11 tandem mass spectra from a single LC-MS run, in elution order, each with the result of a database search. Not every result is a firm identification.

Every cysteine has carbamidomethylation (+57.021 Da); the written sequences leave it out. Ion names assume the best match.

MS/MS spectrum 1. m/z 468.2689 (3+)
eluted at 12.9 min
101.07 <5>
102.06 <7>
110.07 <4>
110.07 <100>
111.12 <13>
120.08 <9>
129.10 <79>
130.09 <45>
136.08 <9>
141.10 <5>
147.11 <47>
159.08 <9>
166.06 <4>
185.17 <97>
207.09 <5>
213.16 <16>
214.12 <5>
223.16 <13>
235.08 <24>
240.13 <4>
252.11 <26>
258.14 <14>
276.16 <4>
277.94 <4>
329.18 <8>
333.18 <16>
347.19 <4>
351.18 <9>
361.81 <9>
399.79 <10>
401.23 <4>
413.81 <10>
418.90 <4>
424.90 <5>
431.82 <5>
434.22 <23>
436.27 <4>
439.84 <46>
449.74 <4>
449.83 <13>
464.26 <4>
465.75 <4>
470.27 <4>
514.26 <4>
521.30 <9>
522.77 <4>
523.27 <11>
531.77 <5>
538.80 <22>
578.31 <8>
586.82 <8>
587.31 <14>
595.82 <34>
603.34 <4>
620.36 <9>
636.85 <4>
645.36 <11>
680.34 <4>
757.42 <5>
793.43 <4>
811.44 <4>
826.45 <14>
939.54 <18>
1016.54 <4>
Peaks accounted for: {"102.06": "Imm-E", "110.07": "Imm-H", "129.10": "y1-H2O", "130.09": "y1-NH3", "147.11": "y1", "159.08": "int. TG", "185.17": "a2", "213.16": "b2", "214.12": "int. VN", "252.11": "int. NH", "258.14": "y2-H2O", "276.16": "y2", "333.18": "y3", "351.18": "int. VNH", "434.22": "y4", "436.27": "a4", "464.26": "b4", "470.27": "y8++", "521.30": "int. NHLR", "538.80": "y9++", "586.82": "y10-H2O++", "587.31": "y10-NH3++", "595.82": "y10++", "636.85": "y11-NH3++", "645.36": "y11++", "826.45": "y7", "939.54": "y8"}
Best candidate: LVNHLRVHTGEK 0.65 or LVNHIRVHTGEK 0.35
Mass alone cannot separate the I and L versions.

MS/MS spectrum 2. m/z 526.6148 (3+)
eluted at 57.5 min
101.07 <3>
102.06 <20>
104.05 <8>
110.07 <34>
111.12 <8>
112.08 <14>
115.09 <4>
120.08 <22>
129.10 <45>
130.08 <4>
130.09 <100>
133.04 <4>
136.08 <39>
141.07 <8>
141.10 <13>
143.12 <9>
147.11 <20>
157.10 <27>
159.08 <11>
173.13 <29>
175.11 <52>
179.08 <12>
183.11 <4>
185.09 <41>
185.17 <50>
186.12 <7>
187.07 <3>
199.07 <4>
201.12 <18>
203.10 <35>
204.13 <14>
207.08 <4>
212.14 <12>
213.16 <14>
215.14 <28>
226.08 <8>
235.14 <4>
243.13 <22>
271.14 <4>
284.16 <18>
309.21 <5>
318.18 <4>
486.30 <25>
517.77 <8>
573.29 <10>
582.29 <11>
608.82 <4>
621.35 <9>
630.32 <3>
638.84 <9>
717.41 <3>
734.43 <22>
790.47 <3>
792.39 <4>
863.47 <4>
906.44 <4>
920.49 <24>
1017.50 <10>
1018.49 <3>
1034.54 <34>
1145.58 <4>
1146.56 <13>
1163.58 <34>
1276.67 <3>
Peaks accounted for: {"102.06": "Imm-E", "120.08": "Imm-F", "129.10": "y1-H2O", "130.09": "y1-NH3", "147.11": "y1", "159.08": "int. GE-CO", "173.13": "int. TV-CO", "175.11": "a2", "183.11": "int. TV-H2O", "185.09": "b2-H2O", "185.17": "int. VI-CO", "186.12": "y2-H2O", "187.07": "int. GE", "201.12": "int. TV", "203.10": "b2", "204.13": "y2", "213.16": "int. VI", "215.14": "int. IE-CO", "243.13": "int. IE", "284.16": "b3-H2O", "318.18": "y3", "517.77": "y9++", "573.29": "y10-H2O++", "582.29": "y10++", "621.35": "y5", "630.32": "y11-NH3++", "638.84": "y11++", "717.41": "y6-NH3", "734.43": "y6", "863.47": "y7", "920.49": "y8", "1034.54": "y9", "1145.58": "y10-H2O", "1146.56": "y10-NH3", "1163.58": "y10", "1276.67": "y11"}
Best candidate: TTVIENGEIRFNGK 0.99
Elemental formula: C68H112N20O23
Explained intensity: 73%
Order not shown by the fragments: R10-F11

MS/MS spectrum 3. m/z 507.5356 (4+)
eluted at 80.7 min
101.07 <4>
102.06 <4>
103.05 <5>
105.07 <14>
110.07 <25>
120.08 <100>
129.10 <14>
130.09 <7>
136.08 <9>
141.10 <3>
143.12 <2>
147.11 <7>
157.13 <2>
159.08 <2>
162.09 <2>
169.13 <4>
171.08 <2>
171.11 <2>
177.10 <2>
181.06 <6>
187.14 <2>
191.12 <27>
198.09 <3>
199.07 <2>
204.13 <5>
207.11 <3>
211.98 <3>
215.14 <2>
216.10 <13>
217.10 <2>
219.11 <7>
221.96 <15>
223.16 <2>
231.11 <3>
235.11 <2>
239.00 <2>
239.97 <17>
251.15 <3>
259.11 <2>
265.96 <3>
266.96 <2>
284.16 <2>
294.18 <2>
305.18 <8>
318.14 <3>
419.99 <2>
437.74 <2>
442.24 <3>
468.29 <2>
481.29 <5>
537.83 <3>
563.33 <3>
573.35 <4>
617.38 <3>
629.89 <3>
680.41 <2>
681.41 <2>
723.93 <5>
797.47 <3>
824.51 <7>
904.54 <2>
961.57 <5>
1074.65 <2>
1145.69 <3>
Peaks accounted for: {"101.07": "Imm-Q", "110.07": "Imm-H", "120.08": "Imm-F", "129.10": "y1-H2O", "130.09": "y1-NH3", "147.11": "y1", "159.08": "int. TG", "187.14": "int. TL-CO", "191.12": "a2", "198.09": "int. SQ-H2O", "204.13": "y2", "207.11": "int. FS-CO", "215.14": "int. TL", "216.10": "int. SQ", "217.10": "int. FS-H2O", "219.11": "b2", "223.16": "int. LH-CO", "235.11": "int. FS", "251.15": "int. LH", "305.18": "y3", "442.24": "y4", "481.29": "y8++", "537.83": "y9++", "573.35": "y10++", "629.89": "y11++", "680.41": "y12++", "723.93": "y13++", "797.47": "y14++", "824.51": "y7", "961.57": "y8", "1074.65": "y9", "1145.69": "y10"}
Best candidate: AFSQFSTLALHLRIHTGK 0.99
Elemental formula: C93H147N27O24
Explained intensity: 68%
Order not shown by the fragments: A1-F2, S3-Q4, L12-I14

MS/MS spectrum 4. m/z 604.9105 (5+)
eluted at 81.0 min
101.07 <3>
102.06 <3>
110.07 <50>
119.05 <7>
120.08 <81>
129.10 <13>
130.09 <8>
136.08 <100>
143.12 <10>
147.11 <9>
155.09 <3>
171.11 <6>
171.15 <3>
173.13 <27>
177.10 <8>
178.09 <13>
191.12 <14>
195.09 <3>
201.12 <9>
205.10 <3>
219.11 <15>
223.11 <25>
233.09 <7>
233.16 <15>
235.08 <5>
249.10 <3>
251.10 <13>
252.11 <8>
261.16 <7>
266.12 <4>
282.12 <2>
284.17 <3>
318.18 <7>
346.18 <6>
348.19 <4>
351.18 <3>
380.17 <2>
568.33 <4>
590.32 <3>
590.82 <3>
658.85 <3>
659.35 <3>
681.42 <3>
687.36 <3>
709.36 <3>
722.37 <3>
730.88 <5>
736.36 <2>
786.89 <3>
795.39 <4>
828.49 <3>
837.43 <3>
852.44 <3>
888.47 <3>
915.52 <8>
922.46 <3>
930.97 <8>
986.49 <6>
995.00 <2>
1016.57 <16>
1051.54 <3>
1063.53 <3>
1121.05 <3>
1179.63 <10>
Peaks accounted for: {"101.07": "Imm-Q", "102.06": "Imm-E", "110.07": "Imm-H", "120.08": "Imm-F", "129.10": "y1-H2O", "130.09": "y1-NH3", "136.08": "Imm-Y", "143.12": "int. AV-CO", "147.11": "y1", "171.11": "int. AV", "173.13": "int. SL-CO", "191.12": "int. FA-CO", "195.09": "int. GH", "201.12": "int. SL", "219.11": "int. FA", "223.11": "a2", "233.09": "b2-H2O", "233.16": "int. LF-CO", "251.10": "b2", "252.11": "int. NH", "261.16": "int. LF", "266.12": "int. HQ", "282.12": "int. SGH", "284.17": "y2", "318.18": "int. FAV", "346.18": "b3-H2O", "348.19": "int. SLF", "351.18": "int. VNH", "380.17": "int. NHQ", "568.33": "y4", "590.32": "y9++", "590.82": "y9++ isotope", "658.85": "y10++", "659.35": "y10++ isotope", "681.42": "y5", "687.36": "y11++", "709.36": "y18+++", "722.37": "y12-NH3++", "730.88": "y12++", "795.39": "y13++", "828.49": "y6", "915.52": "y7", "922.46": "y16-NH3++", "930.97": "y16++", "986.49": "y17-NH3++", "995.00": "y17++", "1016.57": "y8", "1063.53": "y18++", "1179.63": "y9"}
Best candidate: YSLFAVVNHQGTLESGHYTSFIRQHK at M+1 0.90
Elemental formula: C137H203N39O39
Explained intensity: 89%
Order not shown by the fragments: Y1-S2, L3-N8, G11-L13, R23-Q24

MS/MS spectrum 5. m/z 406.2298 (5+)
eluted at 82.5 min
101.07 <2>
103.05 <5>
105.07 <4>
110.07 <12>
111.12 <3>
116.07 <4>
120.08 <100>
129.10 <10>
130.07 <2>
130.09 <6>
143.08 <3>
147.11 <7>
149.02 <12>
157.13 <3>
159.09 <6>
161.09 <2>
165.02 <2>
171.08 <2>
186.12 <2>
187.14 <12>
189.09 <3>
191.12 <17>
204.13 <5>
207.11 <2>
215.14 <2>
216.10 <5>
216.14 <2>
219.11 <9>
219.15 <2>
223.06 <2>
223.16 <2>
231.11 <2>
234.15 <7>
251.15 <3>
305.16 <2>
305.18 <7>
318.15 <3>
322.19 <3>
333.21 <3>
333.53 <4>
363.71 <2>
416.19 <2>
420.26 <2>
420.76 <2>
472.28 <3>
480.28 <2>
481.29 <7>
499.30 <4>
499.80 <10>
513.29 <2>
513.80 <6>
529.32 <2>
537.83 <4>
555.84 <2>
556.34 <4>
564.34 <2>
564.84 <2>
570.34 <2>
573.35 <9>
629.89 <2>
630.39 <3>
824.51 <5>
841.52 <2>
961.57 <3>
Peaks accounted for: {"101.07": "Imm-Q", "110.07": "Imm-H", "120.08": "Imm-F", "129.10": "y1-H2O", "130.09": "y1-NH3", "147.11": "y1", "161.09": "int. ST-CO", "171.08": "int. ST-H2O", "186.12": "y2-H2O", "187.14": "int. TL-CO", "189.09": "int. ST", "191.12": "a2", "204.13": "y2", "215.14": "int. TL", "216.10": "int. SQ", "219.11": "b2", "223.16": "int. LH-CO", "251.15": "int. LH", "305.18": "y3", "322.19": "int. ALH", "416.19": "b4-H2O", "472.28": "y8-H2O++", "481.29": "y8++", "537.83": "y9++", "564.34": "y10-H2O++", "564.84": "y10-H2O++ isotope", "573.35": "y10++", "629.89": "y11++", "824.51": "y7", "961.57": "y8"}
Best candidate: AFSQFSTLALHLRIHTGK 0.99
Elemental formula: C93H147N27O24
Explained intensity: 68%
Order not shown by the fragments: A1-F2, S3-T7, L12-H15

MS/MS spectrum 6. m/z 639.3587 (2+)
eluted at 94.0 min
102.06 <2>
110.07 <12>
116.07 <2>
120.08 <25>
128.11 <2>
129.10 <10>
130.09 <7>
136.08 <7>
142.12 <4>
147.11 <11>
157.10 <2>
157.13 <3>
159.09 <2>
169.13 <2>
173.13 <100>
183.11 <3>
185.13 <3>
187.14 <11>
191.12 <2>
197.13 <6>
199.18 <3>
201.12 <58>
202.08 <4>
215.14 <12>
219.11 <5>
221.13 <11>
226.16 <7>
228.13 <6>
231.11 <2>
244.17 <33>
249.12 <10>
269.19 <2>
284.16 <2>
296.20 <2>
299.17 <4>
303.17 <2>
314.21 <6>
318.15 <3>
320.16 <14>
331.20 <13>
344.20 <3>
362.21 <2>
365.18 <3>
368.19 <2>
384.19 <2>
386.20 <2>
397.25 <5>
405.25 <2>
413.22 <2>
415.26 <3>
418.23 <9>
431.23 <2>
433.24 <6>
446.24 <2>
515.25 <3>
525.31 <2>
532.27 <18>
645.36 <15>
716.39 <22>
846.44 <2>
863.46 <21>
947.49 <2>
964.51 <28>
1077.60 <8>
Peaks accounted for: {"120.08": "Imm-F", "129.10": "y1-H2O", "130.09": "y1-NH3", "147.11": "y1", "157.13": "int. AI-CO", "173.13": "a2", "183.11": "b2-H2O", "185.13": "int. AI", "187.14": "int. IT-CO", "191.12": "int. FA-CO", "197.13": "int. IT-H2O", "201.12": "b2", "202.08": "int. NS", "215.14": "int. IT", "219.11": "int. FA", "221.13": "int. TF-CO", "226.16": "y2-H2O", "228.13": "int. IN", "231.11": "int. TF-H2O", "244.17": "y2", "249.12": "int. TF", "296.20": "b3-H2O", "299.17": "int. AIN", "314.21": "b3", "320.16": "int. TFA", "331.20": "y3", "344.20": "int. ITF-H2O", "362.21": "int. ITF", "386.20": "int. AINS", "397.25": "b4-H2O", "415.26": "b4", "418.23": "y4", "433.24": "int. ITFA", "446.24": "int. FAIN", "515.25": "y5-NH3", "532.27": "y5", "645.36": "y6", "716.39": "y7", "846.44": "y8-NH3", "863.46": "y8", "947.49": "y9-NH3", "964.51": "y9", "1077.60": "y10"}
Best candidate: SLITFAINSSPK 0.99
Elemental formula: C58H96N14O18
Explained intensity: 89%
Order not shown by the fragments: S1-L2

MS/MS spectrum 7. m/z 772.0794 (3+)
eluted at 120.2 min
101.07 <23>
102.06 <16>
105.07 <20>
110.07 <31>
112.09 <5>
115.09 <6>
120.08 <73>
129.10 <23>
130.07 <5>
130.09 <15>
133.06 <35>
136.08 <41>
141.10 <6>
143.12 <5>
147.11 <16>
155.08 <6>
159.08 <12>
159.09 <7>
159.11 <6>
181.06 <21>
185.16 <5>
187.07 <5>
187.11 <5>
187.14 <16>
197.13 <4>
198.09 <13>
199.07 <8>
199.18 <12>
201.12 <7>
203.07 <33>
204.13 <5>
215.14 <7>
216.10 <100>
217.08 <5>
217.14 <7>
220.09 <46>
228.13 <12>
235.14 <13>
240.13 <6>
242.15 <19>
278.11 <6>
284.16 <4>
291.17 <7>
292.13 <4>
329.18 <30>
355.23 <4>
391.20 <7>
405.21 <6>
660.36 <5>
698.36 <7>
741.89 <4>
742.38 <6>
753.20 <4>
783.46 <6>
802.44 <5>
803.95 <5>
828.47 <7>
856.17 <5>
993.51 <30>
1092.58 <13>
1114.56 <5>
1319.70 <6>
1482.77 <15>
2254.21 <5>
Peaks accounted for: {"101.07": "Imm-Q", "112.09": "Imm-R-NH3", "129.10": "y1-H2O", "130.09": "y1-NH3", "136.08": "Imm-Y", "147.11": "y1", "187.11": "y2-NH3", "198.09": "b2-H2O", "199.07": "b2-NH3", "204.13": "y2", "216.10": "b2", "291.17": "y3", "329.18": "b3", "355.23": "int. QLL", "391.20": "int. QYV", "405.21": "int. LQY", "660.36": "y12++", "741.89": "y13++", "993.51": "y9", "1092.58": "y10", "1319.70": "y12", "1482.77": "y13"}
Best candidate: SQLLQYVYNLVPRGQYTSGK 0.90
Elemental formula: C105H164N28O31
Explained intensity: 43%
Order not shown by the fragments: S1-Q2, L4-V7, N9-L10, P12-T17

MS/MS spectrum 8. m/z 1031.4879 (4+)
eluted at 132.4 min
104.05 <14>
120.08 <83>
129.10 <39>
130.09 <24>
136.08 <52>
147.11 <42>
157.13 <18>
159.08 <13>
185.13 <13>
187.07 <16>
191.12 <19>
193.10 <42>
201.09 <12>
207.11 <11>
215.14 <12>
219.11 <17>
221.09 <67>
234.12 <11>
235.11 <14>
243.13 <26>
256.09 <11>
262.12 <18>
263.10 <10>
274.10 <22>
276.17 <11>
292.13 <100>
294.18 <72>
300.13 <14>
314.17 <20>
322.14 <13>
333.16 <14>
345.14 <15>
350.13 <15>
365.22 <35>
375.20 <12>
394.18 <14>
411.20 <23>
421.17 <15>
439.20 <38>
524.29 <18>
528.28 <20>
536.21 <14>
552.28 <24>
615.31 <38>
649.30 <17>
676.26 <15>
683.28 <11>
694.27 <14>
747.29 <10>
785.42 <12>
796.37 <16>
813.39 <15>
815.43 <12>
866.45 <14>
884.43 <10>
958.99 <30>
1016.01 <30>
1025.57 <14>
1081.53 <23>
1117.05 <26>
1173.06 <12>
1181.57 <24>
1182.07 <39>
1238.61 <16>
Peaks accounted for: {"104.05": "Imm-M", "120.08": "Imm-F", "129.10": "y1-H2O", "130.09": "y1-NH3", "136.08": "Imm-Y", "147.11": "y1", "157.13": "int. AI-CO", "159.08": "int. AS", "185.13": "int. AI", "187.07": "int. DA", "191.12": "int. AF-CO", "193.10": "a2", "201.09": "int. EA", "207.11": "int. YA-CO", "215.14": "int. IT", "219.11": "int. AF", "221.09": "b2", "234.12": "int. NF-CO", "235.11": "int. YA", "243.13": "int. IE", "256.09": "int. DAS-H2O", "262.12": "int. NF", "263.10": "int. FD", "274.10": "int. DAS", "276.17": "y2-H2O", "292.13": "b3", "294.18": "y2", "300.13": "int. NGQ", "314.17": "int. AIE", "322.14": "int. SYA", "333.16": "int. NFA", "345.14": "int. ASDA", "350.13": "int. SFD", "365.22": "y3", "375.20": "int. FIN", "411.20": "a4", "421.17": "int. ASFD", "439.20": "b4", "524.29": "a5", "528.28": "y4", "552.28": "b5", "615.31": "y5", "649.30": "b6-NH3", "796.37": "b7-NH3", "813.39": "b7", "815.43": "y7", "866.45": "y14++", "884.43": "b8", "958.99": "y16++", "1016.01": "y17++", "1025.57": "y9", "1081.53": "y18++", "1117.05": "y19++", "1173.06": "y20-NH3++", "1181.57": "y20++", "1182.07": "y20++ isotope"}
Best candidate: GYAFINFASFDASDAAIEAMNGQYLCNRPITVSYAFK 0.99
Elemental formula: C187H272N46O56S2
Explained intensity: 93%
Order not shown by the fragments: G1-Y2, N6-F7, S9-I17, G22-Q23, Y24-R28, P29-I30, T31-V32

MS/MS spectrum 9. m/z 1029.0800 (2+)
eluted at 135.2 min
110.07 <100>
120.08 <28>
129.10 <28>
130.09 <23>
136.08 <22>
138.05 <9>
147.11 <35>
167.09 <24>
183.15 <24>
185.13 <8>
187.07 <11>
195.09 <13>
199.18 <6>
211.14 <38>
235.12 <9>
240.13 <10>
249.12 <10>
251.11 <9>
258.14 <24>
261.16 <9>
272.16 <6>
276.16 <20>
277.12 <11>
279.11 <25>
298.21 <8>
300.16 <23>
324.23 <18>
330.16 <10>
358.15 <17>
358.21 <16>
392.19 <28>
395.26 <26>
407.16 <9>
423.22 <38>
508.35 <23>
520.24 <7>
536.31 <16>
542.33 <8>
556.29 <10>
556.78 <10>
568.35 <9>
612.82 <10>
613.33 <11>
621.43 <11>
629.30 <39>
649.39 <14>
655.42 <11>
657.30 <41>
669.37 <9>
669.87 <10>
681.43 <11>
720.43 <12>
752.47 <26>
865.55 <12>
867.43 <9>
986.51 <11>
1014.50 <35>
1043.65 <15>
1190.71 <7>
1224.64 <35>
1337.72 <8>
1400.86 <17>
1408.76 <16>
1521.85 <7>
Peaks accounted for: {"110.07": "Imm-H", "120.08": "Imm-F", "129.10": "y1-H2O", "130.09": "y1-NH3", "136.08": "Imm-Y", "147.11": "y1", "167.09": "int. GH-CO", "183.15": "int. PL-CO", "185.13": "int. AI", "187.07": "b2", "195.09": "int. GH", "211.14": "int. PL", "235.12": "int. HP", "249.12": "int. FE-CO", "258.14": "y2-H2O", "261.16": "int. LF", "272.16": "a3", "276.16": "y2", "277.12": "int. FE", "298.21": "int. LLA", "300.16": "b3", "324.23": "int. PLL", "358.15": "int. YGH", "358.21": "int. PLF", "395.26": "int. PLLA", "423.22": "y3", "508.35": "int. PLLAL", "520.24": "b5", "536.31": "y4", "556.29": "b10++", "556.78": "b10++ isotope", "568.35": "int. PLFPL", "612.82": "b11++", "613.33": "b11++ isotope", "621.43": "int. PLLALI", "629.30": "a6", "649.39": "y5", "657.30": "b6", "669.37": "b12++", "669.87": "b12++ isotope", "681.43": "int. PLFPLL", "720.43": "y6", "867.43": "b8", "986.51": "a9", "1014.50": "b9", "1043.65": "y9", "1190.71": "y10", "1224.64": "b11", "1337.72": "b12", "1400.86": "y12", "1408.76": "b13", "1521.85": "b14"}
Best candidate: DAIYGHPLFPLLALIFEK 0.99
Elemental formula: C102H153N21O24
Explained intensity: 86%
Order not shown by the fragments: D1-A2, Y4-G5, P7-L8

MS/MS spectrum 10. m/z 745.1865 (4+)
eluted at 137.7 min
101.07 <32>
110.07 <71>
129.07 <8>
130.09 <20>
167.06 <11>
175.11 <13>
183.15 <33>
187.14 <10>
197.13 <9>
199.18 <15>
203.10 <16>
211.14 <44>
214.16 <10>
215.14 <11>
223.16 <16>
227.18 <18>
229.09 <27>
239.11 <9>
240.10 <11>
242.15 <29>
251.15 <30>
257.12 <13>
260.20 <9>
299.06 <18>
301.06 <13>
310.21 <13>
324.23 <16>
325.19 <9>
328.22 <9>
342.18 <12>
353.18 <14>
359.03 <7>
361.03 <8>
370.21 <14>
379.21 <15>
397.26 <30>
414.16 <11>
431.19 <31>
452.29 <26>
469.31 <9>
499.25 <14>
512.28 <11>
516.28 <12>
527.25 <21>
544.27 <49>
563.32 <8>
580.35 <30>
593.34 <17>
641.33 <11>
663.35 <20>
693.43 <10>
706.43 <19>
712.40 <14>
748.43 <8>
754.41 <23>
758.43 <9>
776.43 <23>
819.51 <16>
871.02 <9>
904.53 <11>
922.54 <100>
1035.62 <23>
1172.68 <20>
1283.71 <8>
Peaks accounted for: {"101.07": "Imm-Q", "110.07": "Imm-H", "130.09": "y1-NH3", "175.11": "a2", "183.15": "int. IP-CO", "187.14": "int. LT-CO", "197.13": "int. LT-H2O", "199.18": "int. LL-CO", "203.10": "b2", "211.14": "int. IP", "214.16": "int. LQ-CO", "215.14": "int. LT", "223.16": "int. HL-CO", "227.18": "int. LL", "229.09": "int. NN", "242.15": "int. LQ", "251.15": "int. HL", "257.12": "int. QQ", "260.20": "y2", "310.21": "int. LLT-H2O", "324.23": "int. IPL", "325.19": "int. NIP", "328.22": "int. LLT", "342.18": "int. NNI", "370.21": "int. LQQ", "379.21": "int. LQH", "397.26": "y3", "414.16": "b4-NH3", "431.19": "b4", "452.29": "int. PLLQ", "512.28": "y4", "516.28": "a5", "527.25": "b5-NH3", "544.27": "b5", "580.35": "int. PLLQQ", "593.34": "y5-H2O", "641.33": "b6", "663.35": "int. PLTVDH", "693.43": "int. PLLQQI", "712.40": "y6", "754.41": "b7", "871.02": "y15++", "904.53": "y8-H2O", "922.54": "y8", "1035.62": "y9", "1172.68": "y10", "1283.71": "y11-NH3"}
Best candidate: TTNNIPLLQQILLTLQHLPLTVDHLK at M+1 0.90
Elemental formula: C136H230N36O38
Explained intensity: 83%
Order not shown by the fragments: L8-I11, L12-Q16, P19-L20, T21-V22, L25-K26

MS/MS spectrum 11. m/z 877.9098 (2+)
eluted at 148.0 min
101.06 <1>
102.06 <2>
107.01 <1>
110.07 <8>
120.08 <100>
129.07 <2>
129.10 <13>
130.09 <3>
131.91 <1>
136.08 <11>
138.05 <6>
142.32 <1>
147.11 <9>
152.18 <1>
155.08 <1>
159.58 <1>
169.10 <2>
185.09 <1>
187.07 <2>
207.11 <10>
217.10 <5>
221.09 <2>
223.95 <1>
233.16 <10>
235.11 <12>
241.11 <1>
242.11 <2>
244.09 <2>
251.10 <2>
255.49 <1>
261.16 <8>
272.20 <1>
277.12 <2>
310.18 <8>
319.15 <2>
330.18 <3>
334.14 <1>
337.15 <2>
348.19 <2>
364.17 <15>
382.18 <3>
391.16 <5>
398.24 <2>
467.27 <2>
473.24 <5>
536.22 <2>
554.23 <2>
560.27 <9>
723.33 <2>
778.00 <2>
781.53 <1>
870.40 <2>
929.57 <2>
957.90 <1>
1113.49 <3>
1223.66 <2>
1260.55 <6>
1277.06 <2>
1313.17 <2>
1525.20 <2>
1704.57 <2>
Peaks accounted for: {"102.06": "Imm-E", "120.08": "Imm-F", "129.10": "y1-H2O", "130.09": "y1-NH3", "136.08": "Imm-Y", "147.11": "y1", "187.07": "int. GE", "207.11": "a2", "217.10": "b2-H2O", "233.16": "int. FL-CO", "235.11": "b2", "244.09": "int. GGE", "251.10": "int. YS", "261.16": "int. FL", "277.12": "int. EF", "310.18": "y2", "330.18": "int. SFL-H2O", "334.14": "int. GEF", "348.19": "int. SFL", "364.17": "b3-H2O", "382.18": "b3", "391.16": "int. FGGE", "473.24": "y3", "560.27": "y4", "723.33": "y5", "870.40": "y6", "1113.49": "y9", "1260.55": "y10"}
Best candidate: FSFLFGGEFYSYYK 0.99
Elemental formula: C90H111N15O22
Explained intensity: 80%
Order not shown by the fragments: F1-S2, G6-E8

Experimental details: The sample under study is from Homo sapiens. The study develops a proteomic method to map SUMO2 modification sites on a proteome-wide scale. Human cells expressing 6His-tagged SUMO2 with a T90K mutation were used; SUMO2-conjugated proteins were purified and digested, and diGly-lysine remnant peptides were immunoprecipitated and analysed by LC-MS/MS, with heat shock among the conditions. The sample: material: cells; method: Q Exactive LC-MS/MS. MS/MS fragmentation: HCD.